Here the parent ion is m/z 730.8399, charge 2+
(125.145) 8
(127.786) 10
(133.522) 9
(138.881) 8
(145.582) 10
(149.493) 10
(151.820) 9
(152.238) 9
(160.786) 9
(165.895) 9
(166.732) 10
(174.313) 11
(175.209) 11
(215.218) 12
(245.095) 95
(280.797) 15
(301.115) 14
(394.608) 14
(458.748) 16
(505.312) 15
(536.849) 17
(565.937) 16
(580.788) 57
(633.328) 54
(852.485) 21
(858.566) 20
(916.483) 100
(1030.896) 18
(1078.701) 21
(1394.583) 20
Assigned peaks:
916.483	y8
580.788	y10++
633.328	y5
852.485	y8-CH4SO
458.748	y8++
301.115	b3
Leading candidate: NGEPM[Oxidation]PSVPEM[Oxidation]IK
Confidence in the match: 90%
Calculated monoisotopic mass: 1459.6687 Da
Mass error: -2.4 ppm
Bond coverage: 3 of 12
Protein: Maltodextrin-binding protein (THSYN_00300, A0A2K8U1U8)
Residues: 349-361
Taxon: Candidatus Thiodictyon
Precursor neutral mass: 1459.665 Da
Order not shown by the fragments: N1-E3, P4-M5, P6-V8, P9-K13

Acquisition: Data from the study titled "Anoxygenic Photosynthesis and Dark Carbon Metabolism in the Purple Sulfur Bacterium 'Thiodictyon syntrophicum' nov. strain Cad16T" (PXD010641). Source species: Candidatus Thiodictyon syntrophicum str. Cad16. The sample: strain: Cad16T; genome: GCA_002813775.1; material: cells from in situ dialysis bag culture; medium: autotrophic Pfennig's medium II; setting: Lake Cadagno chemocline, in situ. The proteins underwent trypsin digestion. How were the spectra acquired? On Q Exactive, using HCD.